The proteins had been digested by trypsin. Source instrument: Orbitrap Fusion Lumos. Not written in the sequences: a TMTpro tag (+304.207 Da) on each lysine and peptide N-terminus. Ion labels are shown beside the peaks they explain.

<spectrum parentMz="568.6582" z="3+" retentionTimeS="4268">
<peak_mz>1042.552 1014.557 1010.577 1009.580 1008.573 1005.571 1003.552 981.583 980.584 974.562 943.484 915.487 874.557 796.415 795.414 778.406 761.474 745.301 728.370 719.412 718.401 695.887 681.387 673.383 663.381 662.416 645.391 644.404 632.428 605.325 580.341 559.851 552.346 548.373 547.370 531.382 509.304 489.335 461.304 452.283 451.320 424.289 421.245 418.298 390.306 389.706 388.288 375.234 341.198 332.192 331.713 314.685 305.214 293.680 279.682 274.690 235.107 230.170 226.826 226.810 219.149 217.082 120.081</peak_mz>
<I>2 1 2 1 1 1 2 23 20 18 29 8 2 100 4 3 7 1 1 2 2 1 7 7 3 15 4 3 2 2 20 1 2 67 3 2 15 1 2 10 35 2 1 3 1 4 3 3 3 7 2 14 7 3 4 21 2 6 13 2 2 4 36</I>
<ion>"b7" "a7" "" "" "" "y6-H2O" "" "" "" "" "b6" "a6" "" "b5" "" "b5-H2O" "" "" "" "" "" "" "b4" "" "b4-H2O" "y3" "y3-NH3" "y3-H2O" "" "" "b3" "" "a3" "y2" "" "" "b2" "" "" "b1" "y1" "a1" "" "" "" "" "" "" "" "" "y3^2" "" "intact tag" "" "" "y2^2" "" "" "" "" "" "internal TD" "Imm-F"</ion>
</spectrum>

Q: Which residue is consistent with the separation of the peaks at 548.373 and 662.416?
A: A residue mass of 114.043, that of asparagine (N), matches the observed gap of 114.043.

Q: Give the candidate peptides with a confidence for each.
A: FGATDFVNPK (near certain)
Likely also present: LLTELSR/2 at m/z 568.35, with y3 375.234, b2 531.382, y5 605.325, b3 632.428, b4 761.474, b5 874.557